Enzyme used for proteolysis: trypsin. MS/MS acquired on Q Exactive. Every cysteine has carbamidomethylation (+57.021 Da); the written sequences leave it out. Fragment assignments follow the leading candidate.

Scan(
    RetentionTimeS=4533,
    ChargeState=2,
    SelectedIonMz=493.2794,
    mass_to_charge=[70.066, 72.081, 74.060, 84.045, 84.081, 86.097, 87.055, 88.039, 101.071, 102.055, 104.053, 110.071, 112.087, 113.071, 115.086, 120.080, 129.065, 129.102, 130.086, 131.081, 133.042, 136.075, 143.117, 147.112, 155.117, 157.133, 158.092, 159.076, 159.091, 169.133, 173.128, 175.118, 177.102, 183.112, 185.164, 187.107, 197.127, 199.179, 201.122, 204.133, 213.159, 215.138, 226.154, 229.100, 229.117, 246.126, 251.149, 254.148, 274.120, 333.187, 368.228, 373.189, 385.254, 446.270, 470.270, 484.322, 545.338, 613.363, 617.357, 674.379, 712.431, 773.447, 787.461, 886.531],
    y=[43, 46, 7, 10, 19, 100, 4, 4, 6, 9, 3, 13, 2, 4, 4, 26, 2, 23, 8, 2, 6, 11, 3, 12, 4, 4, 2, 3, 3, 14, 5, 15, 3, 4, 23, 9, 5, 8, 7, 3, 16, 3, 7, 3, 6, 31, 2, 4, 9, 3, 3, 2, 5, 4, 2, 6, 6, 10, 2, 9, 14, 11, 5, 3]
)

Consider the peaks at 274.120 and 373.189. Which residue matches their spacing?
gap=99.069; residue=valine (V); residue mass=99.068

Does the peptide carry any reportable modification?
No, none.

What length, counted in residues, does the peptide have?
8 residues long.

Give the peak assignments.
175.118 -> y1+, 385.254 -> y3+, 484.322 -> y4+, 613.363 -> y5+, 712.431 -> y6+, 274.120 -> b2+, 373.189 -> b3+, 158.092 -> y1-NH3+, 368.228 -> y3-NH3+, 133.042 -> a1+, 246.126 -> a2+, 169.133 -> int. VP-CO, 185.164 -> int. LV-CO, 197.127 -> int. VP, 201.122 -> int. VE-CO, 213.159 -> int. LV, 229.117 -> int. VE, 70.066 -> imm. P, 72.081 -> imm. V, 84.045 -> imm. E-H2O, 86.097 -> imm. L/I, 102.055 -> imm. E, 112.087 -> imm. R-NH3

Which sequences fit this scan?
CLVEVPLR, 99%

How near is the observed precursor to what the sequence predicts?
The calculated m/z is 493.2786, so the error is +1.6 ppm.

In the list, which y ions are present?
y1, y3, y4, y5 and y6.

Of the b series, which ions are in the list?
b2 and b3.